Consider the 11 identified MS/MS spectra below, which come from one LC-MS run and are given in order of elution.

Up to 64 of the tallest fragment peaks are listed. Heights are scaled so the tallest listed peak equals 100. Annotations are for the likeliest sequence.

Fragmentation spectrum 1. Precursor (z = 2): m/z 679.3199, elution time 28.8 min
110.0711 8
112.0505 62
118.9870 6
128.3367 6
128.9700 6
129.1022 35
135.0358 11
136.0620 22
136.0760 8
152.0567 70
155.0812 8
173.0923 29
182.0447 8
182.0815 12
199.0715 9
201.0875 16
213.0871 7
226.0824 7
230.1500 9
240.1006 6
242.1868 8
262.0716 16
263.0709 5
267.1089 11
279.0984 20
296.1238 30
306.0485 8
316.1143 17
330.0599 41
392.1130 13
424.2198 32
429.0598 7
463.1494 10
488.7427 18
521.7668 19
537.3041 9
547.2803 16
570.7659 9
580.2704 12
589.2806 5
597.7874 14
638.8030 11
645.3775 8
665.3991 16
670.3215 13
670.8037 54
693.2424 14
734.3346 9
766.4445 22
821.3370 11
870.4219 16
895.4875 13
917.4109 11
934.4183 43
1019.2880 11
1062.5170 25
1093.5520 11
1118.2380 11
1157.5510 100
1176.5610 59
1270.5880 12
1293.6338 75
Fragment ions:
mz,ion
182.0815,y(1)
296.1238,y(2)
424.2198,y(3)
537.3041,y(4)
665.3991,y(5)
766.4445,y(6)
895.4875,y(7)
521.7668,y(8)++
1157.5510,y(9)
201.0875,b(2)
316.1143,b(3)
463.1494,b(4)
693.2424,b(6)
821.3370,b(7)
934.4183,b(8)
1062.5170,b(9)
1176.5610,b(10)
279.0984,y(2)-NH3
1093.5520,y(9)-CH4SO
570.7659,y(9)-NH3++
870.4219,b(8)-CH4SO
580.2704,b(10)-NH3++
173.0923,a(2)
670.3215,precursor-H2O++
670.8037,precursor-NH3++
230.1500,internal-TK
242.1868,internal-KI
263.0709,internal-DM(ox)
392.1130,internal-EDM(ox)
136.0760,Y immonium
Leading candidate: AEDM(ox)ETKIKNY - 99%

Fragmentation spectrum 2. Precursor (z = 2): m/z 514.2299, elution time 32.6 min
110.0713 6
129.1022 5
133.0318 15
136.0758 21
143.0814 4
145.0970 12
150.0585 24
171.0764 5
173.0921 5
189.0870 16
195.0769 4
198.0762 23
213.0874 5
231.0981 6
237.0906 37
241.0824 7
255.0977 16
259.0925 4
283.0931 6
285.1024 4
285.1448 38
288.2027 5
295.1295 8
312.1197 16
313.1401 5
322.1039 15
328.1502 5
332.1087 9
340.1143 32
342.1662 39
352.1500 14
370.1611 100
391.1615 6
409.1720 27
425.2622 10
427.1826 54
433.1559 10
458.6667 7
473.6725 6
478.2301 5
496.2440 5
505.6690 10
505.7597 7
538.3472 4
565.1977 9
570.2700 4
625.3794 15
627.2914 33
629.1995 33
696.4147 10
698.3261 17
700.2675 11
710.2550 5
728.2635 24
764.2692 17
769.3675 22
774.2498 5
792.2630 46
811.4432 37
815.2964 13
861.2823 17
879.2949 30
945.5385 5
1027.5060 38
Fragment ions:
mz,ion
570.2700,y(4)
627.2914,y(5)
698.3261,y(6)
769.3675,y(7)
259.0925,b(2)
241.0824,b(2)-H2O
312.1197,b(3)-H2O
231.0981,a(2)
136.0758,Y immonium
Leading candidate: EEAAGTRMY - 90%
Probably mixed in: SEDASIHRL, 2+, precursor 514.26. Ions: y(2) 288.2027, b(3) 332.1087, y(3) 425.2622, y(4) 538.3472, y(5) 625.3794, y(6) 696.4147, y(7) 811.4432

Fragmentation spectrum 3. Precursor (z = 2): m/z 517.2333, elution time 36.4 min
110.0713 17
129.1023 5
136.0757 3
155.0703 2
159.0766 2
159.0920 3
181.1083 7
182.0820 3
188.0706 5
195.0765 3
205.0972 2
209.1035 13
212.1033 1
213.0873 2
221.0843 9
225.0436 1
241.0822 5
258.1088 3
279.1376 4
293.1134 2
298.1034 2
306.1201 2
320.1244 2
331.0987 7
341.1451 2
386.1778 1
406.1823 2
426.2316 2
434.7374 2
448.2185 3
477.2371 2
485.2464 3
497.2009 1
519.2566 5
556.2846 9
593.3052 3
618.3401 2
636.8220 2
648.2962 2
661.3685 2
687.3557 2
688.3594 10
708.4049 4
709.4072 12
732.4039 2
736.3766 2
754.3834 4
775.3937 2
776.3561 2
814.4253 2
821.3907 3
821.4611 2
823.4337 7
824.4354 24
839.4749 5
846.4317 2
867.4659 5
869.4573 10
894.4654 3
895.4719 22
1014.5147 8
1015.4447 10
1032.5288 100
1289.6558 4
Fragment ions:
mz,ion
205.0972,y(1)
320.1244,y(2)
448.2185,y(3)
519.2566,y(4)
648.2962,y(5)
776.3561,y(7)
258.1088,b(2)
241.0822,b(2)-NH3
298.1034,b(3)-NH3
497.2009,b(5)-H2O
406.1823,b(8)-H2O++
159.0920,W immonium
Leading candidate: QEGAEAKDW - 90%

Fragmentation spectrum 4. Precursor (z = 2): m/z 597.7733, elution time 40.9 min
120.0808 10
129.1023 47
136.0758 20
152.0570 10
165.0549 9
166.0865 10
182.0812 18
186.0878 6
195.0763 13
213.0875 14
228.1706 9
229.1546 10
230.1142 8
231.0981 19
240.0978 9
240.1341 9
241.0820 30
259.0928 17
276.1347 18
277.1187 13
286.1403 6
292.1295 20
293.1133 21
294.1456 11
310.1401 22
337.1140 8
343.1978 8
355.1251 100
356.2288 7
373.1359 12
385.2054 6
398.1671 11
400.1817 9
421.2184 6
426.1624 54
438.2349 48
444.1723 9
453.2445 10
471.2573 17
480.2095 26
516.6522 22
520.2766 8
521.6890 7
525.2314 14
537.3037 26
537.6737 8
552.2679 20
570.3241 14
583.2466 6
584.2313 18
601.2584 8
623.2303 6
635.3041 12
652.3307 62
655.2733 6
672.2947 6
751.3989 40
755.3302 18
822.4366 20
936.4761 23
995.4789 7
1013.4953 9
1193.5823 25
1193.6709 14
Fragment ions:
mz,ion
166.0865,y(1)
294.1456,y(2)
601.2584,b(6)
672.2947,b(7)
276.1347,y(2)-H2O
277.1187,y(2)-NH3
240.0978,b(2)-H2O
241.0820,b(2)-NH3
398.1671,b(4)-H2O
583.2466,b(6)-H2O
584.2313,b(6)-NH3
655.2733,b(7)-NH3
755.3302,b(8)-H2O
230.1142,a(2)
120.0808,F immonium
Leading candidate: QEASNAATQQF - 90%
Probably mixed in: EENAVDVKQY, 2+, precursor 597.79. Ions: y(1) 182.0812, b(2) 259.0928, y(2) 310.1401, b(3) 373.1359, y(3) 438.2349, b(4) 444.1723, y(4) 537.3037, y(5) 652.3307, y(6) 751.3989, y(7) 822.4366, y(8) 936.4761, b(9) 1013.4953

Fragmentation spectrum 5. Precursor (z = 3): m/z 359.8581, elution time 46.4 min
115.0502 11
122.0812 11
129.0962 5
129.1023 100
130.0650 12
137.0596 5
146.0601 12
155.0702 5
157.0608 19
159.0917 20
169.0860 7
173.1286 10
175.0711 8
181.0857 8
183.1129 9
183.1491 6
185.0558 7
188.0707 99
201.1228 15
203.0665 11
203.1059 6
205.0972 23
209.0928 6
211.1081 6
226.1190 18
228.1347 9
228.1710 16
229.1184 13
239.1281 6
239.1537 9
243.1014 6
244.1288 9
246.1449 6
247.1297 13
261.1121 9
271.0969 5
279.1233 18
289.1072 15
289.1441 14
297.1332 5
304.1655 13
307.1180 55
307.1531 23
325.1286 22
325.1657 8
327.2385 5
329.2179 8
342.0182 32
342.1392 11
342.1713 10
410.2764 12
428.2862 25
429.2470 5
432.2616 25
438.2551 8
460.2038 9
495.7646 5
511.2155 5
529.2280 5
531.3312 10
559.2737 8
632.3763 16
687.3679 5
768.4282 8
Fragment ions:
mz,ion
205.0972,y(1)
304.1655,y(2)
432.2616,y(3)
531.3312,y(4)
632.3763,y(5)
438.2551,y(7)++
495.7646,y(8)++
203.0665,b(2)
429.2470,y(7)-H2O++
185.0558,b(2)-H2O
529.2280,b(5)-H2O
175.0711,a(2)
159.0917,W immonium
Leading candidate: SDDKTVKVW - 99%

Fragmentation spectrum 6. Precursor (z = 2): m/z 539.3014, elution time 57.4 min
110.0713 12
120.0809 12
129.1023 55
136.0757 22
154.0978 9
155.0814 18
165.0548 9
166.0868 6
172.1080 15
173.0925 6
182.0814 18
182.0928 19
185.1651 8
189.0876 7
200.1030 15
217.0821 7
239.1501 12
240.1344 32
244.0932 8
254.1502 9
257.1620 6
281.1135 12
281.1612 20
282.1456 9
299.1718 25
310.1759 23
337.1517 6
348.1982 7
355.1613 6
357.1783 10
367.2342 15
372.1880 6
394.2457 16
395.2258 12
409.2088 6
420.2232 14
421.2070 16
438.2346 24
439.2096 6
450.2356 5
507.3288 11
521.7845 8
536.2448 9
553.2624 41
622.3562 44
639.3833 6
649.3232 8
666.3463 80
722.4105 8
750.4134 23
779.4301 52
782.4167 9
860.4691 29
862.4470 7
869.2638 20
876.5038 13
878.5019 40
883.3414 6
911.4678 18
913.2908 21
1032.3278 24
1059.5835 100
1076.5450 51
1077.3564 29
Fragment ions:
mz,ion
182.0814,y(1)
310.1759,y(2)
438.2346,y(3)
553.2624,y(4)
666.3463,y(5)
779.4301,y(6)
878.5019,y(7)
200.1030,b(2)
299.1718,b(3)
420.2232,y(3)-H2O
421.2070,y(3)-NH3
649.3232,y(5)-NH3
182.0928,b(2)-H2O
281.1612,b(3)-H2O
282.1456,b(3)-NH3
394.2457,b(4)-H2O
395.2258,b(4)-NH3
507.3288,b(5)-H2O
622.3562,b(6)-H2O
750.4134,b(7)-H2O
172.1080,a(2)
244.0932,internal-DQ
257.1620,internal-QK
357.1783,internal-LDQ
372.1880,internal-DQK
136.0757,Y immonium
Leading candidate: QAVILDQKY - 99%

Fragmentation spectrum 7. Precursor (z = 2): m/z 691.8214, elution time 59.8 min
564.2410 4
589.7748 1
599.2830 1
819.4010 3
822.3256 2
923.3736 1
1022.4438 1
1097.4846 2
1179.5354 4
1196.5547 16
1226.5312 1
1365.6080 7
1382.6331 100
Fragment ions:
mz,ion
819.4010,y(6)
1097.4846,y(8)
1226.5312,y(9)
564.2410,b(4)
822.3256,b(6)
923.3736,b(7)
1022.4438,b(8)
589.7748,b(9)++
1382.6331,precursor
Leading candidate: REYDEETVRW - 90%

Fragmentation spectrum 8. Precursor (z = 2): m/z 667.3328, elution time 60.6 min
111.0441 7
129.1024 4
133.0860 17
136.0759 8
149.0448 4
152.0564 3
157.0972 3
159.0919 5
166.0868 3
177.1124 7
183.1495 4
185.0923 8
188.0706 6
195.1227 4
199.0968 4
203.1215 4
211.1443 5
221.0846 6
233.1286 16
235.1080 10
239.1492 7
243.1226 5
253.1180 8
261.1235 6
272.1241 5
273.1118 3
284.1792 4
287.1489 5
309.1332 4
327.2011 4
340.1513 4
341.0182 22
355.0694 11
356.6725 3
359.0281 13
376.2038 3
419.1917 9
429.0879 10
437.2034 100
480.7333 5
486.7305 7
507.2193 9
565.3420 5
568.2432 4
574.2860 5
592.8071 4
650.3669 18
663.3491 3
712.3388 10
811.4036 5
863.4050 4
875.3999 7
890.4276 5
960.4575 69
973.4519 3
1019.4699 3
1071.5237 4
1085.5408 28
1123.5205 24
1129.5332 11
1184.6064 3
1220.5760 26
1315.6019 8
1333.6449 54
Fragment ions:
mz,ion
863.4050,y(8)
960.4575,y(9)
480.7333,y(9)++
1123.5205,y(10)
1220.5760,y(11)
211.1443,b(2)
1085.5408,b(10)
1184.6064,b(11)
592.8071,b(11)++
183.1495,a(2)
136.0759,Y immonium
Leading candidate: IPYPGRTNADVM - 99%

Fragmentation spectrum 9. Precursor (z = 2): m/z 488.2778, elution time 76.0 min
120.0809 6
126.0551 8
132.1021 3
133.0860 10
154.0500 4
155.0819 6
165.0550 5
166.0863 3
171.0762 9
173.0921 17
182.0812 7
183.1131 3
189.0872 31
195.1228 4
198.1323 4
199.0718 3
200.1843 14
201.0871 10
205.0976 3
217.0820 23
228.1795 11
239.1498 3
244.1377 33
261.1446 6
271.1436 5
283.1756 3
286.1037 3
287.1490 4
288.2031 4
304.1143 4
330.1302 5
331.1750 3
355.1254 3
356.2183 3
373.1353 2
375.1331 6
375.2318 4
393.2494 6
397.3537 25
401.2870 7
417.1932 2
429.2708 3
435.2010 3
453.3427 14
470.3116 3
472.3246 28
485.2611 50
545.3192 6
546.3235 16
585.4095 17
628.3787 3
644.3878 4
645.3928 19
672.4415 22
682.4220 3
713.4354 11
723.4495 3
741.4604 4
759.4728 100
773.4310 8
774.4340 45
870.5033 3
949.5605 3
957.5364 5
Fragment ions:
mz,ion
132.1021,y(1)
288.2031,y(2)
401.2870,y(3)
472.3246,y(4)
585.4095,y(5)
672.4415,y(6)
759.4728,y(7)
217.0820,b(2)
304.1143,b(3)
741.4604,y(7)-H2O
870.5033,y(8)-H2O
199.0718,b(2)-H2O
286.1037,b(3)-H2O
373.1353,b(4)-H2O
189.0872,a(2)
Leading candidate: SESSLALRL - 99%
Probably mixed in: AEEVARLW, 2+, precursor 487.26. Ions: b(2) 201.0871, y(1) 205.0976, b(3) 330.1302, y(4) 545.3192, y(5) 644.3878, y(6) 773.4310

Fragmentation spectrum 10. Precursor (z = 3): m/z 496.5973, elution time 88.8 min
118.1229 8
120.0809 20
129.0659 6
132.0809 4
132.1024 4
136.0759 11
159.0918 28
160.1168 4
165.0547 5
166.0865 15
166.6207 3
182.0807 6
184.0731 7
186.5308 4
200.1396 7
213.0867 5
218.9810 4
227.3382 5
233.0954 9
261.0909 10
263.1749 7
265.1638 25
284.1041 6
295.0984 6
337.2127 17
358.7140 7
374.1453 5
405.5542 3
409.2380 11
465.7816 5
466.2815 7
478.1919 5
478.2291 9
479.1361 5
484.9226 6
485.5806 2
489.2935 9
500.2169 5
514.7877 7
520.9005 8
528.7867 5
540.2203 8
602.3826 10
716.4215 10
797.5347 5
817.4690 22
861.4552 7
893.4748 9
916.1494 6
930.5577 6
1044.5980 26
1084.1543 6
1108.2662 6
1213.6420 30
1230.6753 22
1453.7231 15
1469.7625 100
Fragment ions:
mz,ion
489.2935,y(3)
602.3826,y(4)
716.4215,y(5)
358.7140,y(5)++
817.4690,y(6)
409.2380,y(6)++
930.5577,y(7)
465.7816,y(7)++
1044.5980,y(8)
1230.6753,y(9)
1213.6420,y(9)-NH3
540.2203,b(4)-H2O
159.0918,W immonium
Leading candidate: QEWNLTNIKRW - 99%

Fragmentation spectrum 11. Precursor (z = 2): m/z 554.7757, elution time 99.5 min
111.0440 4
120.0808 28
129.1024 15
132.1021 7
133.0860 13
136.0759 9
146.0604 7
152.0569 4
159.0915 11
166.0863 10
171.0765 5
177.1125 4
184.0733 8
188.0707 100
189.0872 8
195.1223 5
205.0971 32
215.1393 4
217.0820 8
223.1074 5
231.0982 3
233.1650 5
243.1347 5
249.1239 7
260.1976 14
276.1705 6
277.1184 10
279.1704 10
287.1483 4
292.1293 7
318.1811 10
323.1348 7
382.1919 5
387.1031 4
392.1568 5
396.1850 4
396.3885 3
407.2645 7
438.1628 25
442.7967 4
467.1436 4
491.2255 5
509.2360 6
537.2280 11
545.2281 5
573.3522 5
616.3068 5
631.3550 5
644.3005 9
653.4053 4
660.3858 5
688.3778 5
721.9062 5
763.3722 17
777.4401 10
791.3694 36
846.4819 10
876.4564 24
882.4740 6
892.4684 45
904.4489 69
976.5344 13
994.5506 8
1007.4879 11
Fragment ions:
mz,ion
205.0971,y(1)
318.1811,y(2)
777.4401,y(6)
892.4684,y(7)
1007.4879,y(8)
217.0820,b(2)
545.2281,b(5)
644.3005,b(6)
791.3694,b(7)
396.1850,b(7)++
904.4489,b(8)
189.0872,a(2)
616.3068,a(6)
763.3722,a(7)
876.4564,a(8)
120.0808,F immonium
159.0915,W immonium
Leading candidate: TDDGRVFLW - 99%

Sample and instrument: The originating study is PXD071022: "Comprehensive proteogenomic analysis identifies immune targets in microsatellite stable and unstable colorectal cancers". The sample was sourced from Homo sapiens. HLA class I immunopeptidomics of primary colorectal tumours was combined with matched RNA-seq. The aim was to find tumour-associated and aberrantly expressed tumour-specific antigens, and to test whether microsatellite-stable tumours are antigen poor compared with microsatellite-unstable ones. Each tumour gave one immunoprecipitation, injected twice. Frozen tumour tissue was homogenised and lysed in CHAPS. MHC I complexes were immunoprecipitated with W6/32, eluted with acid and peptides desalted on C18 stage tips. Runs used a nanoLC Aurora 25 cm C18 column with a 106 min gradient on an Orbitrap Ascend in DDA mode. Sample conditions: material: primary tumor tissue (sigmoid colon); clinical group: colon adenocarcinoma; extract: HLA class I peptides (W6/32 immunoprecipitation). The peptides were analyzed without enzymatic digestion. Spectrometer: Orbitrap Ascend.